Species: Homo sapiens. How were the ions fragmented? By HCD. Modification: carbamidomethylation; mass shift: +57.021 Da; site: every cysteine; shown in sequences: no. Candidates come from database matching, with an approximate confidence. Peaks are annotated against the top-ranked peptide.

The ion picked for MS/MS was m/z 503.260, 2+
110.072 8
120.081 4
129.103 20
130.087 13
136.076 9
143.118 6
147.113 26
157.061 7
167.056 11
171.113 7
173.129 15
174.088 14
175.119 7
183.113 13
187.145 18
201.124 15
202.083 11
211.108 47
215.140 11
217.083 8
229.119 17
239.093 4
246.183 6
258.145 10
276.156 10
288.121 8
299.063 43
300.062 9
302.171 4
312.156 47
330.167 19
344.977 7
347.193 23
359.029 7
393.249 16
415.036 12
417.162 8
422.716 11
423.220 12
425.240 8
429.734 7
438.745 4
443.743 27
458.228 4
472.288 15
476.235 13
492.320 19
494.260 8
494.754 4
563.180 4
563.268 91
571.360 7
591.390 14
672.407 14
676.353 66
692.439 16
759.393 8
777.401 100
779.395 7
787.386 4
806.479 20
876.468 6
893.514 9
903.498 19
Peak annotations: 777.40: y7 | 563.27: y5 | 676.35: y6 | 211.11: b2-H2O | 312.16: b3-H2O | 147.11: y1 | 347.19: y3 | 129.10: y1-H2O | 330.17: b3 | 187.15: internal-TL-CO | 229.12: b2 | 201.12: a2 | 476.24: y4 | 130.09: y1-NH3 | 215.14: internal-TL | 258.15: y2-H2O | 276.16: y2 | 288.12: internal-SEA | 494.26: parent-H2O 2+ | 217.08: internal-SE | 759.39: y7-H2O | 417.16: internal-SEAE | 425.24: b4-H2O | 429.73: y8-H2O 2+ | 876.47: y8 | 458.23: y4-H2O | 302.17: a3
Candidates:
  (ac)-SVTLSEAEK: 0.99
Modifications: acetylation on the N-terminus
Elemental formula: C42H72N10O18
Measured neutral mass: 1004.505 Da
Residues whose order the peaks leave open: none